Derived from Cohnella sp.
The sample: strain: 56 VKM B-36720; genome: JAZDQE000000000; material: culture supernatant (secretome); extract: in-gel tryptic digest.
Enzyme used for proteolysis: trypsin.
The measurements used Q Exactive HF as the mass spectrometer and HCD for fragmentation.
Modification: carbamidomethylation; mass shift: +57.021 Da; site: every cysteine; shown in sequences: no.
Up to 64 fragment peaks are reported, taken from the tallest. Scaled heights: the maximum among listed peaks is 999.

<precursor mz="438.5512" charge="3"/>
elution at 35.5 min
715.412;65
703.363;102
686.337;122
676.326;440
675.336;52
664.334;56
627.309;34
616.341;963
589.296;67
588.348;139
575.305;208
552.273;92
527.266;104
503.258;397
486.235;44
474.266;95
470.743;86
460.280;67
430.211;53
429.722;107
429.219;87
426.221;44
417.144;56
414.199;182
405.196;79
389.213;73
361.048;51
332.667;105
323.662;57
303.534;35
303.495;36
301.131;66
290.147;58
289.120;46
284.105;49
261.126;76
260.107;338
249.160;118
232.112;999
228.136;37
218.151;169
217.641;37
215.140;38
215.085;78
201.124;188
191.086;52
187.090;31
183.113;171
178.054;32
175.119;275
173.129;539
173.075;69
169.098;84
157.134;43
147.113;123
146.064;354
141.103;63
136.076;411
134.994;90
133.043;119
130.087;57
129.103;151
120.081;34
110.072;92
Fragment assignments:
y1 +R: 175.12
y3 +HN: 426.22
y4 +T: 527.27
y5 +H: 664.33
y5^2: 332.67
y6^2 +Y: 414.20
y7^2 +I: 470.74
y8^2 +Y: 552.27
y5-H2O^2: 323.66
y6-H2O^2: 405.20
a2: 183.11
immonium H: 110.07
immonium Y: 136.08
Best match: (pyro)-QVYIYHTHNR (confident)
PTMs: cyclisation to pyroglutamate on the N-terminus
Elemental formula: C60H84N18O16
Calculated mass: 1312.6313 Da
Precursor error: +0.4 ppm